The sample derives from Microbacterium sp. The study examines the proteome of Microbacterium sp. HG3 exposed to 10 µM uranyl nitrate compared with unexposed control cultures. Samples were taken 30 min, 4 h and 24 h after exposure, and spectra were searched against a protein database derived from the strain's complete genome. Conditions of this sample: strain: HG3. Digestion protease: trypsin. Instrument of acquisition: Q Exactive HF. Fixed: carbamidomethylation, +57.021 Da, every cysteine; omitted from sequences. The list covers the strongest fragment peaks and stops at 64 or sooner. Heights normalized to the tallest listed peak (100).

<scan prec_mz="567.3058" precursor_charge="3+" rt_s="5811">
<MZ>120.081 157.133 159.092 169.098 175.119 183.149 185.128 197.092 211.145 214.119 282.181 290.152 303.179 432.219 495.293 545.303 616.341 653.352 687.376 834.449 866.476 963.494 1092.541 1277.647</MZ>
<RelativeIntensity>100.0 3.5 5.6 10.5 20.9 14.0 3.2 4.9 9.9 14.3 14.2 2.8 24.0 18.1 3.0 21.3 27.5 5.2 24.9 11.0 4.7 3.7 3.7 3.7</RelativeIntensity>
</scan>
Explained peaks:
175.12 → y1
303.18 → y2
432.22 → y3
545.30 → y4
616.34 → y5
687.38 → y6
834.45 → y7
963.49 → y8
1092.54 → y9
214.12 → b2
495.29 → b5
866.48 → b8
197.09 → b2-NH3
157.13 → internal LA-CO
183.15 → internal PL-CO
185.13 → internal LA
211.15 → internal PL
282.18 → internal PLA
290.15 → internal FAA
653.35 → internal PLALEE
120.08 → Imm-F
Candidate sequences: {"VNPLALEEFAALEQR": "secure, 99%"}
Theoretical neutral mass: 1698.8941 Da; Mass error: +0.9 ppm; Share of listed intensity explained: 94%